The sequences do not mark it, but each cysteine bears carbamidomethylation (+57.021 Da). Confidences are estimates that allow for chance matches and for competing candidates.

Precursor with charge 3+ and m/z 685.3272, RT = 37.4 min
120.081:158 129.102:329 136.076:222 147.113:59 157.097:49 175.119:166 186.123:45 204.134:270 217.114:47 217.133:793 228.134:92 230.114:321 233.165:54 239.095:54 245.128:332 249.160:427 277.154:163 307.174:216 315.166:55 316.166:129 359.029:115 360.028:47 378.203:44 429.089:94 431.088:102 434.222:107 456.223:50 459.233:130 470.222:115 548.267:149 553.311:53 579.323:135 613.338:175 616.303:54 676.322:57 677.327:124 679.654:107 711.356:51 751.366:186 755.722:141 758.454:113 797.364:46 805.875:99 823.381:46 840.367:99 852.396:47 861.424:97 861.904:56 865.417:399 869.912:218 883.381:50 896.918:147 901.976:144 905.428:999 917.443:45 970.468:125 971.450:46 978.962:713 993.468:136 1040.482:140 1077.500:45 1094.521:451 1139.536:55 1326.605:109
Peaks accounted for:
- 147.113: y1 +K
- 204.134: y2 +G
- 434.222: y4 +TE
- 548.267: y5 +N
- 676.322: y6 +Q
- 823.381: y7 +F
- 1326.605: y11
- 805.875: y13^2 +QR
- 869.912: y14^2 +Q
- 905.428: y15^2 +A
- 978.962: y16^2 +F
- 245.128: b2 +PF
- 316.166: b3 +A
- 616.303: b10^2
- 129.102: y1-H2O
- 186.123: y2-H2O
- 315.166: y3-H2O
- 797.364: y13-NH3^2
- 896.918: y15-NH3^2
- 711.356: b6-NH3
- 852.396: b14-H2O^2
- 217.133: a2
- 679.654: precursor-NH3^3
- 120.081: imm(F)
- 136.076: imm(Y)
Leading candidate: PFAQQRPYENFQNTEGK
Certainty: 99%
Chemical formula: C91H132N26O29 | Monoisotopic mass: 2052.9654 Da | Intensity explained: 51% | Cleavages seen: 11 of 16 | Species: Homo sapiens | Order not shown by the fragments: Q5-R6, P7-N10, T14-E15

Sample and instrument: Sample species: Homo sapiens. Ion dissociation was performed by HCD.